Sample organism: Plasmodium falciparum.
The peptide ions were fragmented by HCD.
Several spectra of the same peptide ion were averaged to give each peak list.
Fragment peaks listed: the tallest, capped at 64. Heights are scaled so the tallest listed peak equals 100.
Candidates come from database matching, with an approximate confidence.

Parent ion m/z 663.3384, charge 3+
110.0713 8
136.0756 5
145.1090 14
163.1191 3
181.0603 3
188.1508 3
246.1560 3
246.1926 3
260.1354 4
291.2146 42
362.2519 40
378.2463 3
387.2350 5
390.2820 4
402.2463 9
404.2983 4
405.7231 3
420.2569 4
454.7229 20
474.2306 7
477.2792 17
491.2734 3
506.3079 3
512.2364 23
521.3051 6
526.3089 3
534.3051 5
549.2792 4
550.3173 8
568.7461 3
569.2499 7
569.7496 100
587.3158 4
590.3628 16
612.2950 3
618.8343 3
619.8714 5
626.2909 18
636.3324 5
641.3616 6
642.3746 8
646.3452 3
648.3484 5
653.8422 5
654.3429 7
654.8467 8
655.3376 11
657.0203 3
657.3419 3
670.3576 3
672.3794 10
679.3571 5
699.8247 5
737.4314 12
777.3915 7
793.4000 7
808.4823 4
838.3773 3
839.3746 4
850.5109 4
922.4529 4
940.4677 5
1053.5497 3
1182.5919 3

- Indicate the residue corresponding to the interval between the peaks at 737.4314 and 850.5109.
  Between the peaks lies a gap of 113.0795, matching leucine or isoleucine (L/I), for which the residue mass is 113.0841.

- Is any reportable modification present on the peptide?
  Yes, modified as follows: an iTRAQ 4-plex tag on the N-terminus, an iTRAQ 4-plex tag on K3, carbamidomethylation on C4 and an iTRAQ 4-plex tag on K13.

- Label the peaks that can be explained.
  {"y(1) +K[iTRAQ4plex]": 291.21, "y(2) +A": 362.25, "y(3) +D": 477.28, "y(4) +L": 590.36, "y(5) +F": 737.43, "y(6) +I": 850.51, "b(5)^2": 454.72, "b(6)^2 +D": 512.24, "b(7)^2 +D": 569.75, "b(8)^2 +I": 626.29, "b(9)^2 +F": 699.82, "EK[iTRAQ4plex] internal": 402.25, "cleaved tag": 145.11}

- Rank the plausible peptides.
  #1 [iTRAQ4plex]-SEK[iTRAQ4plex]C[Carbamidomethyl]DDDIFLDAK[iTRAQ4plex] (near certain)

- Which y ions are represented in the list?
  y1, y2, y3, y4, y5 and y6.

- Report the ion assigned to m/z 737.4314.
  m/z 737.4314 is assigned as y(5), that is, the last 5 residues (FLDAK), charge 1+.